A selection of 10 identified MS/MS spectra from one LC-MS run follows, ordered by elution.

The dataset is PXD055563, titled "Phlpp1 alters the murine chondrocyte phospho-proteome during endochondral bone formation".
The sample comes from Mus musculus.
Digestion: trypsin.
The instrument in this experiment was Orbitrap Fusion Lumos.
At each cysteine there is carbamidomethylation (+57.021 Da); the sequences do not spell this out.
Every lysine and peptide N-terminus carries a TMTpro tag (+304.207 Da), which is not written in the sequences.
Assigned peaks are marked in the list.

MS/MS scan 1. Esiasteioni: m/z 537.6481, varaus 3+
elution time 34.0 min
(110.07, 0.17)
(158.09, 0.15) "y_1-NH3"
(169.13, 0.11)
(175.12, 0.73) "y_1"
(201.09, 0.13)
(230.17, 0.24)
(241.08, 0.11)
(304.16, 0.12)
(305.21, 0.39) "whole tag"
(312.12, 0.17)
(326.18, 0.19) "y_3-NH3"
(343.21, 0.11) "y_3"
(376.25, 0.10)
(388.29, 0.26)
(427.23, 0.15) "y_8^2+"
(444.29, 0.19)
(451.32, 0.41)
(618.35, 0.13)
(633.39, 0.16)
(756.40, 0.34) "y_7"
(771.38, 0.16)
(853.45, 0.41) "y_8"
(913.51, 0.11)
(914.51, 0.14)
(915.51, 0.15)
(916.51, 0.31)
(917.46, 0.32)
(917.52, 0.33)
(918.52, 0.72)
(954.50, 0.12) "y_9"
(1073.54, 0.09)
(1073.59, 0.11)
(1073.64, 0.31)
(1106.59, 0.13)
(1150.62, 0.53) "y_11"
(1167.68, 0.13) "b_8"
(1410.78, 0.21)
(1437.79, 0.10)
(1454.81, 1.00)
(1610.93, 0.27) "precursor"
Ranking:
1. RPVTPPSQTPAR	confident

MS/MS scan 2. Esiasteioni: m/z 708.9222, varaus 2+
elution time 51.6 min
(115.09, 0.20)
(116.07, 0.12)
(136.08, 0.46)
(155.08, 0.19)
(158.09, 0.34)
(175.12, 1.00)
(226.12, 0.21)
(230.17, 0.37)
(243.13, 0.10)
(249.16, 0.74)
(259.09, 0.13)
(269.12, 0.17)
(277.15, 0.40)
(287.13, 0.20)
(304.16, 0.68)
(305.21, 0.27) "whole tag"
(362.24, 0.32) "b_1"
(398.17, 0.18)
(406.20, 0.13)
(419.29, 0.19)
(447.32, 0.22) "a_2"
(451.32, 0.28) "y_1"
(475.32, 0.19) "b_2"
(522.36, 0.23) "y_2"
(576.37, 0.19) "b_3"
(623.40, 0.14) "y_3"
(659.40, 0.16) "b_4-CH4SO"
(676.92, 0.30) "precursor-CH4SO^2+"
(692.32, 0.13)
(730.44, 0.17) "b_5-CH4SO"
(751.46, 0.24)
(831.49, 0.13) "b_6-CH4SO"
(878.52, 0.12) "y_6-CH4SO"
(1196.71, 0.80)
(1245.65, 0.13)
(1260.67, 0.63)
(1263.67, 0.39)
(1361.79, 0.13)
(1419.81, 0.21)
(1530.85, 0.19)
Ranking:
1. GITM(ox)ATAK	probable

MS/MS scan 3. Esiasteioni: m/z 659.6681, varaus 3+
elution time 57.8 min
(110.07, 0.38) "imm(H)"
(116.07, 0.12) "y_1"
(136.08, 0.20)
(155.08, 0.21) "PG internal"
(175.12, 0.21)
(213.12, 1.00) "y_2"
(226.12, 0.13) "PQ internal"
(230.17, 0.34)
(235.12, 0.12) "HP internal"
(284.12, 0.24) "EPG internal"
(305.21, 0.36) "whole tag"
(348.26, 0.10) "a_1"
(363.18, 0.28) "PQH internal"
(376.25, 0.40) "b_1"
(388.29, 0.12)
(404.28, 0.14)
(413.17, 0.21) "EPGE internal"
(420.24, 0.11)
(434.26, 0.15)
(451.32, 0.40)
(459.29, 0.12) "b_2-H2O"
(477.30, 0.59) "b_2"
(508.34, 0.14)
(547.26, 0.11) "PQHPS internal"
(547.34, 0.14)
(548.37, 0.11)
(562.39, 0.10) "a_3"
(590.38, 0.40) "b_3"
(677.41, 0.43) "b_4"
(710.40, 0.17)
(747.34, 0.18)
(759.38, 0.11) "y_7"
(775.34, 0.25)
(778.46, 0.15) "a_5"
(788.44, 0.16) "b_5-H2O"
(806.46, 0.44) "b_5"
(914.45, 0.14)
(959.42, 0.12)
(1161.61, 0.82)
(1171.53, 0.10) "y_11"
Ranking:
1. ATLSEPGEEPQHPSPP	confident

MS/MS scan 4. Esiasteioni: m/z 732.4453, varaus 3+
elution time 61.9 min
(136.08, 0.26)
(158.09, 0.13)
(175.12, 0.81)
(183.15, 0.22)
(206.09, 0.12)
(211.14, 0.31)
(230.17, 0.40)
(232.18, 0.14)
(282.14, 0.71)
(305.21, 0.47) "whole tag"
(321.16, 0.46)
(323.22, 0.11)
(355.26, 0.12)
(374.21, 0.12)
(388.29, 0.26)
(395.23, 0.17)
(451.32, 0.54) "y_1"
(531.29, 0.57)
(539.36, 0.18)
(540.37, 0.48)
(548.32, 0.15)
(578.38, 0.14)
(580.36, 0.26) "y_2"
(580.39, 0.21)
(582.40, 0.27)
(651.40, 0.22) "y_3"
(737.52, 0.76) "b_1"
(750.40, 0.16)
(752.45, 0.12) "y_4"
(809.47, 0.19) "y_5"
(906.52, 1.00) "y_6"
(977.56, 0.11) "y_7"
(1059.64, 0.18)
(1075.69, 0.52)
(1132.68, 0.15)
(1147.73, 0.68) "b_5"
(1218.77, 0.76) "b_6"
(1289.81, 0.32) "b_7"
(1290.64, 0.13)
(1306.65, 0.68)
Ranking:
1. KPLEAAAPGTAEK	confident

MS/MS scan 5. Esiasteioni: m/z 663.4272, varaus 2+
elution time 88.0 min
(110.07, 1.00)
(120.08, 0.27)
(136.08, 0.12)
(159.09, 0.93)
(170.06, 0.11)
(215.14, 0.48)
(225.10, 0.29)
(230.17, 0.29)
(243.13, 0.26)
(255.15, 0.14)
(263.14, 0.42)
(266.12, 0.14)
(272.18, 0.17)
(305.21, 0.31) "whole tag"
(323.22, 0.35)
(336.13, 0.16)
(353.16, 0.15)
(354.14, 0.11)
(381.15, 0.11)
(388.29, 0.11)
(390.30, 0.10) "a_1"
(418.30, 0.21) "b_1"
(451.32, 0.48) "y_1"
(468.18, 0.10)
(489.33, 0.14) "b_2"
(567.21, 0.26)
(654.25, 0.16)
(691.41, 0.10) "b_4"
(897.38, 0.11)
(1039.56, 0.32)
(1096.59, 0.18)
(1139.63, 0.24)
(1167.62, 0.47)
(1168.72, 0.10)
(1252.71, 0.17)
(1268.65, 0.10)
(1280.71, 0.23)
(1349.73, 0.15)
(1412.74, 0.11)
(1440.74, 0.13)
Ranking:
1. IAMAALK	probable

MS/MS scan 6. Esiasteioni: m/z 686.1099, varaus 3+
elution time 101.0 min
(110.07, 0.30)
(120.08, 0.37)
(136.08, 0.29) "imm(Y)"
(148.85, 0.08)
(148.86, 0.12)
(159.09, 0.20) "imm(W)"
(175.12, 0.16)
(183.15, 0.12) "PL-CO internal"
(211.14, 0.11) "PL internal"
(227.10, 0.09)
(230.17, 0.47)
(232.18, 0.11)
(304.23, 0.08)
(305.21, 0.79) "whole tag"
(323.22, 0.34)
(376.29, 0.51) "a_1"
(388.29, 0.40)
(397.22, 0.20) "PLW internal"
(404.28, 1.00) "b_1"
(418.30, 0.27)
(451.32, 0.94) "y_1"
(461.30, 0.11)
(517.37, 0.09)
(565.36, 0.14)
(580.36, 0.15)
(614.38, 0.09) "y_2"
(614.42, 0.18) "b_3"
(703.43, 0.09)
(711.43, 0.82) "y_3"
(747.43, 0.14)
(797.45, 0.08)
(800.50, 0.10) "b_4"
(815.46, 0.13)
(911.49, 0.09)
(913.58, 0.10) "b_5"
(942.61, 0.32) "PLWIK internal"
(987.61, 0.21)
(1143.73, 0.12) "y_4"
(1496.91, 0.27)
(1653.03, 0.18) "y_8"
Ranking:
1. VPLWIKPYK	confident

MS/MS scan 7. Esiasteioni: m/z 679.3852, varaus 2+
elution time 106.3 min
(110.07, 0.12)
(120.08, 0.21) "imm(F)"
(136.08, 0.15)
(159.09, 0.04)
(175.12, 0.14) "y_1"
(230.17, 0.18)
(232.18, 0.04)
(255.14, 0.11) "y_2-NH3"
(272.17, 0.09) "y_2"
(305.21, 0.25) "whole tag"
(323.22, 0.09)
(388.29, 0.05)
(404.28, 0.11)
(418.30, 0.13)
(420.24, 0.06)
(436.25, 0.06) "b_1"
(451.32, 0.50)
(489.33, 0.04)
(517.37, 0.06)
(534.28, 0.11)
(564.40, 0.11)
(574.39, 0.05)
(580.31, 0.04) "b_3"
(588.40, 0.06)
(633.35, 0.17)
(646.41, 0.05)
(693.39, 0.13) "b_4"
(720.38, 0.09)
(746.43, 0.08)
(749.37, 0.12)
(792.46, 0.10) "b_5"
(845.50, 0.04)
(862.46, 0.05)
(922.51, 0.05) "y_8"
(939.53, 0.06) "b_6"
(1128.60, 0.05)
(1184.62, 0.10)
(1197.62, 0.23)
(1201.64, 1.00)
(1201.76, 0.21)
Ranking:
1. MSGLVFFPR	confident

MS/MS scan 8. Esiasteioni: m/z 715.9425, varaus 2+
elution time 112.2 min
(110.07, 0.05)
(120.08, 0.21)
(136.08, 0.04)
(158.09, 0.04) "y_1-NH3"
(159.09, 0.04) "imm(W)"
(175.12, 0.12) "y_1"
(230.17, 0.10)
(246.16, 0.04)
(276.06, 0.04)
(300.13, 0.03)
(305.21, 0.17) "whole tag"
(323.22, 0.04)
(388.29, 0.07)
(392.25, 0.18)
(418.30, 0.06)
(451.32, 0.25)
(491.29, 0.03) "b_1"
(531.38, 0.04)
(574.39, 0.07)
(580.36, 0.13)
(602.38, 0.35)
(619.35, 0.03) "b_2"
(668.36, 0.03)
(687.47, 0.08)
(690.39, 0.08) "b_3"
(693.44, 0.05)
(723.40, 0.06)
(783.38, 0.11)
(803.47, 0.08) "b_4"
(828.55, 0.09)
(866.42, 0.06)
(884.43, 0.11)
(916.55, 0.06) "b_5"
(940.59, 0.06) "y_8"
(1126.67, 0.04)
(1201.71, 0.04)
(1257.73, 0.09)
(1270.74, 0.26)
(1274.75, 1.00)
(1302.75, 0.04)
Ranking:
1. WQALLVQIR	probable

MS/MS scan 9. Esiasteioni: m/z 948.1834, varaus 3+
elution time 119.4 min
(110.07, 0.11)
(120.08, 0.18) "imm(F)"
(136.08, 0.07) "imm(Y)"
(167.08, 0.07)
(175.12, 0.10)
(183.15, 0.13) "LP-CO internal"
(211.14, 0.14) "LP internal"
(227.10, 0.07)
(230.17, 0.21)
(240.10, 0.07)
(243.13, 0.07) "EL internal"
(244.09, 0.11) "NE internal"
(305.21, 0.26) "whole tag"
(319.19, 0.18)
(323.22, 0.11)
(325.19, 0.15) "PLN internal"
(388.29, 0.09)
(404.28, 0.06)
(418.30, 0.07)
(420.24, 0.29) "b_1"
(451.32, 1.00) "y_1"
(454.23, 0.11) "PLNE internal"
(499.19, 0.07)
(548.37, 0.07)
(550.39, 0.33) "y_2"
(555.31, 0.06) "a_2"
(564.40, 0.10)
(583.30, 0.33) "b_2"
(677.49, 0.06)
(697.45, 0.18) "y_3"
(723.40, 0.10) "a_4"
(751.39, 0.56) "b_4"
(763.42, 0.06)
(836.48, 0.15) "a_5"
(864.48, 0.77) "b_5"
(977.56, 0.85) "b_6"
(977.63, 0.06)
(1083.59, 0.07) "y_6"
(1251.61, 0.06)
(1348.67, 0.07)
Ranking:
1. DYPALLPLNESELEEQFVK	confident

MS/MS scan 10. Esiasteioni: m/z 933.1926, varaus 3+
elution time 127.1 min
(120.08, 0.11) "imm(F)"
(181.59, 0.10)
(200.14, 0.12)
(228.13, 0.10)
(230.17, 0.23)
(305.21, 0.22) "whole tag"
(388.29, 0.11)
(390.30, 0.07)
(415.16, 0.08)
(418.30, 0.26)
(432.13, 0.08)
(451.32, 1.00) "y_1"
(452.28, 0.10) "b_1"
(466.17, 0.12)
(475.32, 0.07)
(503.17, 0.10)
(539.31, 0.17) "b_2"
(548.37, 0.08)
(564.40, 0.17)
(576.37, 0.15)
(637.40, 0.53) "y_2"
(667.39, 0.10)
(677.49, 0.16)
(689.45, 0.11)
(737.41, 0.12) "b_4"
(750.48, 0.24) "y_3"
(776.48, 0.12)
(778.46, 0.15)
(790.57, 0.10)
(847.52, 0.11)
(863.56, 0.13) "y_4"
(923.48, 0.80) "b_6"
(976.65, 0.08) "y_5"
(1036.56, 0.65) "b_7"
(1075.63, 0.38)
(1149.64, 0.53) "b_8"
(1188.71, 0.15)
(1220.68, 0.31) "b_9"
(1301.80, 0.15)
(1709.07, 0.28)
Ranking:
1. FSPTGEILASGGDDAVILLWK	confident